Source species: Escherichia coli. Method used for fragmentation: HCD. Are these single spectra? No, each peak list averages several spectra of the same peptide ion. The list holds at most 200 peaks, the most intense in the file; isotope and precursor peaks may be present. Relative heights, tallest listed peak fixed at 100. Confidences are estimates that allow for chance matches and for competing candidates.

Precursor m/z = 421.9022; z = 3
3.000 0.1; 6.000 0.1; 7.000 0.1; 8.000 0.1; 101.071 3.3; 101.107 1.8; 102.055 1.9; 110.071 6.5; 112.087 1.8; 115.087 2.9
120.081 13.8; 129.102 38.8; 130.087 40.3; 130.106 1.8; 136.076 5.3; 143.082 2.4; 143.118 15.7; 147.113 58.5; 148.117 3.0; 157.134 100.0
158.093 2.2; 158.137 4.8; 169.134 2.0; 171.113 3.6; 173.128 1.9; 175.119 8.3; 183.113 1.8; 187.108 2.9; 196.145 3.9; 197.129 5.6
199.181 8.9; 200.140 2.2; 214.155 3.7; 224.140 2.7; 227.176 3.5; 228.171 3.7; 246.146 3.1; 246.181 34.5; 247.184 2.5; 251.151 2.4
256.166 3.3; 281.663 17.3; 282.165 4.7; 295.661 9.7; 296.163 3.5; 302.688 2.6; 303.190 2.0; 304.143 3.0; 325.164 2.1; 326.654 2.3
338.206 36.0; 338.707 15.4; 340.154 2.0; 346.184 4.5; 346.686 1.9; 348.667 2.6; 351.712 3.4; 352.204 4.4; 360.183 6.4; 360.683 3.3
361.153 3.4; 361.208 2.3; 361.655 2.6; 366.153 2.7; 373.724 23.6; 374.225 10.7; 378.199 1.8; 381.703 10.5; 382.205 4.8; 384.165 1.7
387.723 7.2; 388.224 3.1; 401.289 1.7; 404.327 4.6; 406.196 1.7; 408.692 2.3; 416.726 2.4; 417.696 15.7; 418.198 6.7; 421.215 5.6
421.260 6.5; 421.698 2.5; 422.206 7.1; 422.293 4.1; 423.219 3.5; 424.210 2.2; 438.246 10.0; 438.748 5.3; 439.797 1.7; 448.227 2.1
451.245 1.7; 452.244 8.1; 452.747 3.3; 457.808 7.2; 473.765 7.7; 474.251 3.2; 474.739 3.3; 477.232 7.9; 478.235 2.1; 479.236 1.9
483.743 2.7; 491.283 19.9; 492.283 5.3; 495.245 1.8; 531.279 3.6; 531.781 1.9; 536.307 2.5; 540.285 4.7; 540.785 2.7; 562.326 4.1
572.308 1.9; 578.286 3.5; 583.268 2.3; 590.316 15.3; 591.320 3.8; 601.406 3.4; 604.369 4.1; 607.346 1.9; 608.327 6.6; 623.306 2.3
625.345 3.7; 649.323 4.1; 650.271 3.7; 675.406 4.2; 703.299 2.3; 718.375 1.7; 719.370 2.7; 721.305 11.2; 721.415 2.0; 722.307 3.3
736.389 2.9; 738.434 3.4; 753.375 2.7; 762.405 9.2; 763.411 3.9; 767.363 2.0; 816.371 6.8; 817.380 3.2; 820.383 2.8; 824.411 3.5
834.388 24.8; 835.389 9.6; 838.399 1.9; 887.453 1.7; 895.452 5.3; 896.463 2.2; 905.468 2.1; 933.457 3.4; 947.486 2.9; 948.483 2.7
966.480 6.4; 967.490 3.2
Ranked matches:
#1 AILAAAGIAEDVK, carrying a sodium ion in place of a proton (+21.982 Da) at an undetermined site [99%]
Protein match: Small ribosomal subunit protein uS13 (rpsM, P0A7S9)
Residues: 32-44
Annotation:
* 147.11 = y1
* 246.18 = y2
* 361.21 = y3
* 583.27 = y5
* 753.38 = y7
* 824.41 = y8
* 895.45 = y9
* 448.23 = y9++
* 966.48 = y10
* 483.74 = y10++
* 540.29 = y11++
* 129.10 = y1-H2O
* 130.09 = y1-NH3
* 228.17 = y2-H2O
* 474.74 = y10-H2O++
* 531.28 = y11-H2O++
* 157.13 = a2
* 256.17 = int(LAA)
* 101.11 = immonium K
* 130.11 = y1-H2O 13C
* 148.12 = y1 13C
* 158.14 = a2 13C
* 247.18 = y2 13C
* 531.78 = y11-H2O++ 13C
* 540.79 = y11++ 13C
* 896.46 = y9 13C
* 967.49 = y10 13C